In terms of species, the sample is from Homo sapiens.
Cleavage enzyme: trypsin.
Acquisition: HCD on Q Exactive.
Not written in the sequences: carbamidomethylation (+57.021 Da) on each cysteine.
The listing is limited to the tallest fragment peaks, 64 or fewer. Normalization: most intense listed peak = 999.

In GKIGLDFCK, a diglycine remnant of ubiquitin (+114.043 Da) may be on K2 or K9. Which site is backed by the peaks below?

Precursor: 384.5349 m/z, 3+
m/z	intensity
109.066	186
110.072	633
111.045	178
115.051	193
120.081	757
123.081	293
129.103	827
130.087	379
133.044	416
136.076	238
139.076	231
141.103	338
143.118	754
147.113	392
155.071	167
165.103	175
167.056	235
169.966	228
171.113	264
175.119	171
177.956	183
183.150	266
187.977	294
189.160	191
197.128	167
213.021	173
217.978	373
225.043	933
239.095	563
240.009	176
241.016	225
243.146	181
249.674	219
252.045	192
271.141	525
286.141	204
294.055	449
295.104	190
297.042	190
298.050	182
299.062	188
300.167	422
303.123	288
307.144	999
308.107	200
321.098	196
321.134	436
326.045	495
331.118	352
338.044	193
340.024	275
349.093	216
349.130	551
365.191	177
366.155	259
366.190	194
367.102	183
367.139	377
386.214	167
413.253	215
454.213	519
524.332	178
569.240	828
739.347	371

ion(s): y2 at 307.144, y3 at 454.213 and y4 at 569.240 | fits: K2 | does not fit: K9. site: K2 | peptide: GK(gg)IGLDFCK.

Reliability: firm, 99%
Labelled peaks:
y2: 307.144
y4: 569.240
y1-H2O: 129.103
imm(F): 120.081
y3: 454.213
b2: 300.167
imm(C(cam)): 133.044
y1: 147.113
y1-NH3: 130.087
y6: 739.347
b3: 413.253
int(GLD): 286.141